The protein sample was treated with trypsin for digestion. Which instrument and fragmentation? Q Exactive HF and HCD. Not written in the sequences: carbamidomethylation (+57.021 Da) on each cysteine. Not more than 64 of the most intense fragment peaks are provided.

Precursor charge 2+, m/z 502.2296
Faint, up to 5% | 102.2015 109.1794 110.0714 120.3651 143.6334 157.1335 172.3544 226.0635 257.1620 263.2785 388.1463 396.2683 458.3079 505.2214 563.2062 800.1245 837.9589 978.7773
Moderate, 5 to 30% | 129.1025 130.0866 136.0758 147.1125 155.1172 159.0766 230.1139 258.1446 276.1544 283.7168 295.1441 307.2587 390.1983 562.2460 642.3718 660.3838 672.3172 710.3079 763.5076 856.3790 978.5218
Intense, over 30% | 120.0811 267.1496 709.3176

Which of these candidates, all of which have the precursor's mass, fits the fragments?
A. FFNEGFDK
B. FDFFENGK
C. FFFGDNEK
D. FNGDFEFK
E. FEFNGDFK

Answer: C, FFFGDNEK. Totals of matched b and y ions: 4 for A, 2 for B, 8 for C, 2 for D and 2 for E.

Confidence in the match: very high, 99%
Ion assignments: {"120.0811": "imm(F)", "129.1025": "y1-H2O", "130.0866": "y1-NH3", "147.1125": "y1", "258.1446": "y2-H2O", "267.1496": "a2", "276.1544": "y2", "295.1441": "b2", "390.1983": "y3", "505.2214": "y4", "562.2460": "y5", "709.3176": "y6", "856.3790": "y7"}